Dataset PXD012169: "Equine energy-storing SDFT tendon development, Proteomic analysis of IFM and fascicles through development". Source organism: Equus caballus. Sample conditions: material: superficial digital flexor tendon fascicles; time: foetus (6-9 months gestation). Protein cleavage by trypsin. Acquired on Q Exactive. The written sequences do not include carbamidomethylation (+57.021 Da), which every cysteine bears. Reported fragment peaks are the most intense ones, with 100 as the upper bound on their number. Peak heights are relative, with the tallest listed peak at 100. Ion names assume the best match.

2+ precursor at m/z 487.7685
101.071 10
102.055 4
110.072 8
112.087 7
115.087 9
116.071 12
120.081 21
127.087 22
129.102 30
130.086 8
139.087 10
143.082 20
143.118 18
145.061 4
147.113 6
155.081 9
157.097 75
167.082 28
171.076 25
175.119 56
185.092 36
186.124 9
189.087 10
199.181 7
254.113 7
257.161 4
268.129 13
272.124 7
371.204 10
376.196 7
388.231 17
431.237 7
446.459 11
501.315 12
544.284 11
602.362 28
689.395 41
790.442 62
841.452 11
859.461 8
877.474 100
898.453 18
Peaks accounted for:
112.087 → immonium R-NH3
157.097 → a2
167.082 → b2-H2O
171.076 → internal ST-H2O
175.119 → y1
185.092 → b2
189.087 → internal ST
257.161 → y2-NH3
268.129 → b3-H2O
371.204 → y3-NH3
388.231 → y3
501.315 → y4
602.362 → y5
689.395 → y6
790.442 → y7
859.461 → y8-H2O
877.474 → y8
Peptide: PSTSTLNVR
Match confidence: 99%
Next best: nothing close
PTMs: none
Chemical formula: C40H71N13O15
Monoisotopic mass: 973.5193 Da
Share of listed intensity explained: 65%
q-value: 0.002
Protein: Collagen alpha-1(XII) chain (COL12A1, A0A3Q2HPX3)
Residues: 1857-1865
Species: Equus caballus